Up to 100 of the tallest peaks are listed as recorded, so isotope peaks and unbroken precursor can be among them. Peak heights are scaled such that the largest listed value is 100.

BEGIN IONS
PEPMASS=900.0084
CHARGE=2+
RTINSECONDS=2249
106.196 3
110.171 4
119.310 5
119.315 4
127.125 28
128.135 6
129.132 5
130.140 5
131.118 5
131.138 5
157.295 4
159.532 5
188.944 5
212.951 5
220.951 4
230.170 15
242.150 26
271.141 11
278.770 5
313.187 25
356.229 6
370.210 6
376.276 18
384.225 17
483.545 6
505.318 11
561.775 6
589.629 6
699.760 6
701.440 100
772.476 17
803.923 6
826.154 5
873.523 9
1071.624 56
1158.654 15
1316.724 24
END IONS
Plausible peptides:
- LQAAVGTSPTTAPVEK(+229.16) (prob. 99%)
Theoretical neutral mass: 1798.0039 Da
Precursor mass error: -0.9 ppm
Taxon: Felis catus
Peak labels: 127.125 is reporter, 128.135 is reporter, 129.132 is reporter, 130.140 is reporter, 131.138 is reporter, 230.170 is cleaved tag, 242.150 is b2, 271.141 is int. QAA, 313.187 is b3, 356.229 is a4, 370.210 is int. QAAV, 376.276 is y1, 384.225 is b4, 505.318 is y2, 701.440 is y4, 772.476 is y5, 873.523 is y6, 1071.624 is y8, 1158.654 is y9, 1316.724 is y11

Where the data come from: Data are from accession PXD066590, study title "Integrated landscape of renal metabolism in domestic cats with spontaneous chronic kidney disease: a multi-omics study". Species: Felis catus. Recorded for this sample: material: kidney medulla. The sample was digested using trypsin. Mass spectrometer used: Orbitrap Fusion Lumos.